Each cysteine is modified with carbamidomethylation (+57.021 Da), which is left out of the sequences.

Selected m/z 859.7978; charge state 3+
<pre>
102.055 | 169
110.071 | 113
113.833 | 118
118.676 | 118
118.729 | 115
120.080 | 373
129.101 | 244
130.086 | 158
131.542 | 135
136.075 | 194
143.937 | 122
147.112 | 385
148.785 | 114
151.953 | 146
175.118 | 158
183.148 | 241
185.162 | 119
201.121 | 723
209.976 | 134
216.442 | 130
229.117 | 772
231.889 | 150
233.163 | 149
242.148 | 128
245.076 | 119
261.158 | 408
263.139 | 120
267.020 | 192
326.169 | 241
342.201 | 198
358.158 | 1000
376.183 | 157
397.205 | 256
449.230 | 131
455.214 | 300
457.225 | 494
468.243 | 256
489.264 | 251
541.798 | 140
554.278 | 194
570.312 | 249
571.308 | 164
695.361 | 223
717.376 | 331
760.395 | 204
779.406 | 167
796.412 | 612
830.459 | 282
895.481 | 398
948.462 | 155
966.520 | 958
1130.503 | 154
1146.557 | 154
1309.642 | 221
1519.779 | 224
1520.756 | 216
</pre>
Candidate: DLEVLFLVEPIDEVAVTNLASYK (99%)
Precursor error: +3.5 ppm
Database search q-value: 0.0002
Precursor neutral mass: 2576.372 Da
Order not fixed by the main ion series: D1-L2, V8-E9, P10-I11, D12-V14, N18-L19, S21-Y22
Fragment annotation: 102.055 [immonium E] | 120.080 [immonium F] | 129.101 [y(1)-18] | 130.086 [y(1)-17] | 136.075 [immonium Y] | 147.112 [y(1)] | 201.121 [a(2)] | 229.117 [b(2)] | 233.163 [internal LF-28] | 245.076 [internal DE] | 261.158 [internal LF] | 326.169 [internal VEP] | 342.201 [internal LEV] | 358.158 [b(3)] | 397.205 [y(3)] | 457.225 [b(4)] | 468.243 [y(4)] | 489.264 [internal EVLF] | 554.278 [internal PIDEV] | 570.312 [b(5)] | 695.361 [y(6)] | 717.376 [b(6)] | 760.395 [y(14)^2] | 796.412 [y(7)] | 830.459 [b(7)] | 895.481 [y(8)] | 966.520 [y(9)] | 1309.642 [y(12)] | 1519.779 [y(14)]

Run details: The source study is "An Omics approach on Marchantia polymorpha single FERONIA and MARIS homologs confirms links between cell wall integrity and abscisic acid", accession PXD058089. organism=Marchantia polymorpha. Protease for the digest: trypsin. Fragment spectra were generated by HCD and measured on Q Exactive Plus.